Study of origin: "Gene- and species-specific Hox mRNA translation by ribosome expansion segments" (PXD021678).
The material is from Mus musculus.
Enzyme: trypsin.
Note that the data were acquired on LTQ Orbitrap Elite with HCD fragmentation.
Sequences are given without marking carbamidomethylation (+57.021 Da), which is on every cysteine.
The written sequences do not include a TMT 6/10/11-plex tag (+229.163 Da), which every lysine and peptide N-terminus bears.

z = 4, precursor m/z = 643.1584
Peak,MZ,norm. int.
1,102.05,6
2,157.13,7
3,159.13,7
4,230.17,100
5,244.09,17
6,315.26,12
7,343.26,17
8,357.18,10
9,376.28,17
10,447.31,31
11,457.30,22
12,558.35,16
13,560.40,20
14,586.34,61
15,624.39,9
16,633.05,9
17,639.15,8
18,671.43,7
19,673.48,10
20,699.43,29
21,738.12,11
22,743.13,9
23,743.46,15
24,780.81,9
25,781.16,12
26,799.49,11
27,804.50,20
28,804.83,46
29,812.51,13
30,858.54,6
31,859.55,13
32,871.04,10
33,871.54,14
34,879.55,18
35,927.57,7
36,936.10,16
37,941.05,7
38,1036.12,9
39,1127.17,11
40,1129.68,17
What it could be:
1. INEILSNALKRGEIIAK, 99%
Modifications: only the fixed ones | Chemical formula: C107[13C]12H208N27[15N]3O31 | Monoisotopic mass: 2568.5935 Da | Precursor mass error: +4.3 ppm | Explained intensity: 73%
Assignments:
* 102.05 = imm. E
* 230.17 = intact tag
* 244.09 = internal NE
* 315.26 = a1+
* 343.26 = b1+
* 357.18 = internal NEI
* 376.28 = y1+
* 447.31 = y2+
* 457.30 = b2+
* 558.35 = a3+
* 560.40 = y3+
* 586.34 = b3+
* 624.39 = y13+++
* 633.05 = b13+++
* 671.43 = a4+
* 673.48 = y4+
* 699.43 = b4+
* 743.13 = y16+++
* 743.46 = y16+++ M+1
* 812.51 = b5+
* 859.55 = y6+
* 871.04 = y12-NH3++
* 871.54 = y12-NH3++ M+1
* 879.55 = y12++
* 936.10 = y13++